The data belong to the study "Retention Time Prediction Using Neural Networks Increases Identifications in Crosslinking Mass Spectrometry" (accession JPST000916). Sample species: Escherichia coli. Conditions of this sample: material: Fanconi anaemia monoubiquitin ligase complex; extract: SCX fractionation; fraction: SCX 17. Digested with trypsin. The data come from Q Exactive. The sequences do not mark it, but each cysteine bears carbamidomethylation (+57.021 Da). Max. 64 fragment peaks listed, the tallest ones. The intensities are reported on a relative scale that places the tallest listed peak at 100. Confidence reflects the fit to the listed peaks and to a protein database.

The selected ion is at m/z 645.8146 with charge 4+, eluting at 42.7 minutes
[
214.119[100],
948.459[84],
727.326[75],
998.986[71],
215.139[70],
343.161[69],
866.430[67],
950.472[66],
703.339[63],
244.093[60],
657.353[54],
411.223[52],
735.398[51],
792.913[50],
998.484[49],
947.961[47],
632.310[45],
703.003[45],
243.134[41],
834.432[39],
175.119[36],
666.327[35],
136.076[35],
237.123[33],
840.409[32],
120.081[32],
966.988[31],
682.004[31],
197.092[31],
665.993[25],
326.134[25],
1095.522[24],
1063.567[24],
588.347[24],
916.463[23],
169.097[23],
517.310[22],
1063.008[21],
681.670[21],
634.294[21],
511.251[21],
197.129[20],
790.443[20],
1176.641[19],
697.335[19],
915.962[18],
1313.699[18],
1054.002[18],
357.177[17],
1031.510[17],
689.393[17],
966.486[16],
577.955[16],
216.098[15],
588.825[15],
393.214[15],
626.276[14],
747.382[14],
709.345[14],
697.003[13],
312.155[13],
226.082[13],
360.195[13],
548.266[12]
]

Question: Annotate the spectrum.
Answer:
m/z 175.119: y1
m/z 517.310: y4
m/z 588.347: y5
m/z 689.393: y6
m/z 790.443: y7
m/z 950.472: y8
m/z 1176.641: y10
m/z 588.825: y10^2
m/z 1313.699: y11
m/z 657.353: y11^2
m/z 735.398: y13^2
m/z 792.913: y14^2
m/z 866.430: y15^2
m/z 577.955: y15^3
m/z 947.961: y16^2
m/z 632.310: y16^3
m/z 998.484: y17^2
m/z 665.993: y17^3
m/z 1063.008: y18^2
m/z 214.119: b2
m/z 343.161: b3
m/z 834.432: y15-64^2
m/z 915.962: y16-64^2
m/z 966.486: y17-64^2
m/z 1054.002: y18-18^2
m/z 197.092: b2-17
m/z 326.134: b3-17
m/z 215.139: internal-EI-28
m/z 216.098: internal-NE-28
m/z 226.082: internal-NE-18
m/z 243.134: internal-EI
m/z 244.093: internal-NE
m/z 357.177: internal-NEI
m/z 136.076: Y immonium
m/z 666.327: y17^3+i
m/z 916.463: y16-64^2+i
m/z 948.459: y16^2+i
m/z 966.988: y17-64^2+i
m/z 998.986: y17^2+i

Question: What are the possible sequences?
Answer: VNEIETYM[Oxidation]DGVHLICTTAKVDR [99%]

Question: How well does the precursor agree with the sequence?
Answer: That is an error of -2.6 ppm, since the calculated m/z is 645.8163.

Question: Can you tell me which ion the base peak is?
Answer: At m/z 214.119: b2, corresponding to the first 2 residues (VN), charge 1+.